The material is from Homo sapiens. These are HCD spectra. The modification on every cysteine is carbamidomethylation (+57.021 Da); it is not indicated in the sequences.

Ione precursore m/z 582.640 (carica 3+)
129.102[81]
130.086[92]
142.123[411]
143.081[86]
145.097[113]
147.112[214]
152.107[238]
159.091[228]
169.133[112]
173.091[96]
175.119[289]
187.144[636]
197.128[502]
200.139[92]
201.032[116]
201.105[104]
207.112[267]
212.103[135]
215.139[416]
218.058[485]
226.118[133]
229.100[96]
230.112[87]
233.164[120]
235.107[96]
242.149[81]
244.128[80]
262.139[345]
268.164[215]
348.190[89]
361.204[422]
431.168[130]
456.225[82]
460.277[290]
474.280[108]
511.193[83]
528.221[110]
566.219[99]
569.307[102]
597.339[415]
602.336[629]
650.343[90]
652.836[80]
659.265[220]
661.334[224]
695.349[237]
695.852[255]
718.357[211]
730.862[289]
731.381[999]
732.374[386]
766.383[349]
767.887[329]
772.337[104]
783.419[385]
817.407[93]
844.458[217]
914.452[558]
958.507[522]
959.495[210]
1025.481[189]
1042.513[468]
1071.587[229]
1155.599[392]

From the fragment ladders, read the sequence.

The precursor appears at m/z 582.640 with charge 3+; its neutral mass is 1744.898 Da.

y ladder as read from the C-terminus, with water plus a proton (19.018) as the base:
y1 147.112: +128.094 = K
y2 262.139: +115.027 = D
y3 361.204: +99.065 = V
y4 460.277: +99.073 = V
y5 597.339: +137.062 = H
y6 783.419: +186.080 = W
y7 914.452: +131.033 = M
y8 1042.513: +128.061 = Q
y9 1155.599: +113.086 = L/I
Between the last y ion and the whole peptide (MH+): 590.31 = residues not identified by this step

Sequence with mass gaps: [590.31]LQMWHVVDK. Mass does not tell L from I, so L stands for either.

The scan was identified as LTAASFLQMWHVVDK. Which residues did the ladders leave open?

590.31 = LTAASF (calculated 590.306)
Total: 1744.897 Da calculated, 1744.898 Da from the precursor.

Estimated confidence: confident, 99%
Annotation:
- 147.11: y1+ +K
- 262.14: y2+ +D
- 361.20: y3+ +V
- 460.28: y4+ +V
- 597.34: y5+ +H
- 783.42: y6+ +W
- 914.45: y7+ +M
- 1042.51: y8+ +Q
- 1155.60: y9+ +L
- 695.35: y11++ +SF
- 730.86: y12++ +A
- 766.38: y13++ +A
- 215.14: b2+ +LT
- 129.10: y1-H2O+
- 130.09: y1-NH3+
- 244.13: y2-H2O+
- 1025.48: y8-NH3+
- 569.31: y9-H2O++
- 197.13: b2-H2O+
- 268.16: b3-H2O+
- 187.14: a2+
- 143.08: int(AA)
- 145.10: int(TA-CO)
- 173.09: int(TA)
- 207.11: int(SF-CO)
- 212.10: int(AAS-H2O)
- 230.11: int(AAS)
- 235.11: int(SF)
- 242.15: int(LQ)
- 348.19: int(SFL)
- 159.09: imm(W)
- 695.85: y11++ M+1